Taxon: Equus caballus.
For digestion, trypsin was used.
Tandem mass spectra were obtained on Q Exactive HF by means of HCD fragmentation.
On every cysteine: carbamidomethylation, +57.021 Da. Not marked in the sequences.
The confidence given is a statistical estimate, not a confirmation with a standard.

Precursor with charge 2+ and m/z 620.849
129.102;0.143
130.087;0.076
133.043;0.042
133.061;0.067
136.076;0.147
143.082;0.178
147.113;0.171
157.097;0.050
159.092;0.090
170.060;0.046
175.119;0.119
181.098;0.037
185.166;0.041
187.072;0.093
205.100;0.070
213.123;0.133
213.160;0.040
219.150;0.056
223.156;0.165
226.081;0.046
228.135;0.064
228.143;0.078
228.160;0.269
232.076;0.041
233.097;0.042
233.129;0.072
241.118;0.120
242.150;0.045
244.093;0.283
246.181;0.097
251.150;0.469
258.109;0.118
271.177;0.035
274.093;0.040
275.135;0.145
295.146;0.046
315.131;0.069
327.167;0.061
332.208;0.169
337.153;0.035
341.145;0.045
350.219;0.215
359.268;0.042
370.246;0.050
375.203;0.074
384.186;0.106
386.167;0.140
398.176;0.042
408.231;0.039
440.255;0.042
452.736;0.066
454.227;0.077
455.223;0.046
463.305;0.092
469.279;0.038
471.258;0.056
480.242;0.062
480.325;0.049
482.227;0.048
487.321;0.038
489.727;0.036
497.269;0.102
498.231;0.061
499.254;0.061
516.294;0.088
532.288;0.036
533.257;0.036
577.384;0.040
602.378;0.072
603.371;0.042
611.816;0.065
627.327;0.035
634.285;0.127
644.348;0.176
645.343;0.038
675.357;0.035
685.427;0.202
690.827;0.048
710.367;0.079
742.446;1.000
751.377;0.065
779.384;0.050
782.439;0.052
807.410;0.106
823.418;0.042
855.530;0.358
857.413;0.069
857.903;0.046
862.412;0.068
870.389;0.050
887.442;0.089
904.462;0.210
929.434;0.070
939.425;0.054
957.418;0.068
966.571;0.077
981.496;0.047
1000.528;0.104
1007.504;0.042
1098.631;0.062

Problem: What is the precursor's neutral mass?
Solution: Multiplying (m/z − 1.00728) by 2 gives a neutral mass of 1239.683 Da.

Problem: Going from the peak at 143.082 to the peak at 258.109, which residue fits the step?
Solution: The observed gap, 115.027, agrees with the residue mass of aspartate (D), 115.027.

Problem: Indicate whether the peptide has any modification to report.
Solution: No modification to report.

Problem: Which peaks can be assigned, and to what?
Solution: 147.113 (y1 +K); 246.181 (y2 +V); 359.268 (y3 +I); 487.321 (y4 +Q); 685.427 (y6 +PT); 742.446 (y7 +G); 855.530 (y8 +L); 143.082 (b2 +AA); 258.109 (b3 +D); 386.167 (b4 +Q); 499.254 (b5 +L); 129.102 (y1-H2O); 130.087 (y1-NH3); 966.571 (y9-NH3); 482.227 (b5-NH3); 471.258 (a5); 315.131 (int. ADQ); 327.167 (int. PTQ); 384.186 (int. GPTQ)

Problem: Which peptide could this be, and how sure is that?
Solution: AADQLGPTQIVK [99%]

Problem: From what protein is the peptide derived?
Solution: Lipid-binding serum glycoprotein N-terminal domain-containing protein (LOC106781244, F6TY91), residues 349 to 360 (other genes whose proteins hold it: 1).

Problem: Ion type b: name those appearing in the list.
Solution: b2, b3, b4 and b5.

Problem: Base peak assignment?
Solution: At m/z 742.446: y7, corresponding to the last 7 residues (GPTQIVK), charge 1+.